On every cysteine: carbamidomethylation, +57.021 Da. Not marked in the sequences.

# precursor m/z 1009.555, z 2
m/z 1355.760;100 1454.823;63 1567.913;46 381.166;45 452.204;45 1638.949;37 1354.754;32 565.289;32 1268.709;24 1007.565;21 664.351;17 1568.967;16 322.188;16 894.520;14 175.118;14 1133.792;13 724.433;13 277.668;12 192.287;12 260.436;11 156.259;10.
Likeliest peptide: GWHALVSFLNVAHNAILR (highly likely)
PTMs: none | Elemental formula: C94H144N28O22 | Calculated monoisotopic mass: 2017.1010 Da | Share of listed intensity explained: 37% | Backbone bonds with an ion: 6 of 17 | Taxon: Homo sapiens | Residues whose order the peaks leave open: G1-H3, S7-L9, N10-L17
Matched peaks: 175.118 = y1, 1007.565 = y9, 1354.754 = y12, 381.166 = b3, 452.204 = b4, 565.289 = b5, 664.351 = b6, 322.188 = int(HAL)

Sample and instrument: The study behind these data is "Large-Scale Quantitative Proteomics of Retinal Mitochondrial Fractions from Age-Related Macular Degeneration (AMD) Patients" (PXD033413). The sample was sourced from Homo sapiens. The sample: material: retinal pigment epithelium, organelle-enriched fraction; clinical group: early AMD (Minnesota Grading System stage 2). Protease used: trypsin. The measurements were made on Orbitrap Fusion Lumos.